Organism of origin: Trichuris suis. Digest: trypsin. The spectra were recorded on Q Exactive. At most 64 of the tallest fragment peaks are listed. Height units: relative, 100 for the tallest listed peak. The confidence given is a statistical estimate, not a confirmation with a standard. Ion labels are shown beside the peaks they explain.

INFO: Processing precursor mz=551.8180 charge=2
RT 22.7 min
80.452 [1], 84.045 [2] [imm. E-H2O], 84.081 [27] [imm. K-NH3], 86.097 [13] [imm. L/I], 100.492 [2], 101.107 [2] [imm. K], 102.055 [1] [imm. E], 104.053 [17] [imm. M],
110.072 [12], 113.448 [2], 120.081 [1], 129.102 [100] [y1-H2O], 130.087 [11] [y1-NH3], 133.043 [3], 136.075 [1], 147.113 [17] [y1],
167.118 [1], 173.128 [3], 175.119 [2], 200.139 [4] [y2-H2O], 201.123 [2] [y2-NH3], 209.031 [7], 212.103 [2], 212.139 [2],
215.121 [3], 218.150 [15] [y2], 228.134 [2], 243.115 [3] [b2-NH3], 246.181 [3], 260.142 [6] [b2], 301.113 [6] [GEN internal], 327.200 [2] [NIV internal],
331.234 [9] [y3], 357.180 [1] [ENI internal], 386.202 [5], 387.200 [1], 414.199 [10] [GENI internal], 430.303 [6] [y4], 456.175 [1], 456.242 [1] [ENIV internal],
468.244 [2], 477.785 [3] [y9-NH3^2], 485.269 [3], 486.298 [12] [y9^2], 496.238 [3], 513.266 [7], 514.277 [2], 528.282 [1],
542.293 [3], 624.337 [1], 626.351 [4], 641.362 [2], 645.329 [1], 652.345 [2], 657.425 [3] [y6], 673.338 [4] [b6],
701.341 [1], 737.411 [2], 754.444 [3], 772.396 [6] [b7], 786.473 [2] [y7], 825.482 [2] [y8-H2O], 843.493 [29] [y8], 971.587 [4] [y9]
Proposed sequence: MKGENIVIAK 0.99
Molecular formula: C48H87N13O14S; Monoisotopic mass: 1101.6216 Da; Mass error: -0.2 ppm; Intensity explained: 78%; Backbone bonds with an ion: 8 of 9; Source protein: Protein disulfide-isomerase (M513_04105, A0A085NG06); Species: Trichuris suis